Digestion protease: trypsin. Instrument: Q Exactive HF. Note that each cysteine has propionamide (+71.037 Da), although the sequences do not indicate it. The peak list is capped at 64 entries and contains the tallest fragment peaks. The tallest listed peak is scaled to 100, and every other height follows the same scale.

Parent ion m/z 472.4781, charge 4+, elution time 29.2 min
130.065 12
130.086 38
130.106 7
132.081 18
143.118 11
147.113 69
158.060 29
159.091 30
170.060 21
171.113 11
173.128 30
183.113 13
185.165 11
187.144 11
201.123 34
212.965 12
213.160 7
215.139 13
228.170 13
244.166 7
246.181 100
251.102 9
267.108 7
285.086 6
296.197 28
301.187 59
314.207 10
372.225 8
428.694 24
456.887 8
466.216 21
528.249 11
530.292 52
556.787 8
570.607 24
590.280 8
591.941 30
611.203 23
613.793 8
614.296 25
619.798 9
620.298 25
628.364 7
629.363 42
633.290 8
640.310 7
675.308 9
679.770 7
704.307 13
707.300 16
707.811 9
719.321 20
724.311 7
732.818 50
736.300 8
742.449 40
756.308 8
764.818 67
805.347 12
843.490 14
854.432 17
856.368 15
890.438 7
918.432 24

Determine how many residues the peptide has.
Its length is 16 residues.

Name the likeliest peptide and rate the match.
1) LGLM[Oxidation]RDDTIHENDDVK (confident, 99%)

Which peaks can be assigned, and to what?
246.181 y_2
147.113 y_1
130.086 y_1-17
591.941 y_15^3+
918.432 b_8
428.694 y_7^2+
719.321 y_6
854.432 b_8-64
228.170 y_2-18
171.113 b_2
143.118 a_2
590.280 y_5
640.310 b_11-18^2+
890.438 a_8
Likely interfering peptide: VTLVSAAPGK [z=2] - b_2 201.123, y_3 301.187, b_3 314.207, y_4 372.225, y_6 530.292, y_7 629.363, y_8 742.449, y_9 843.490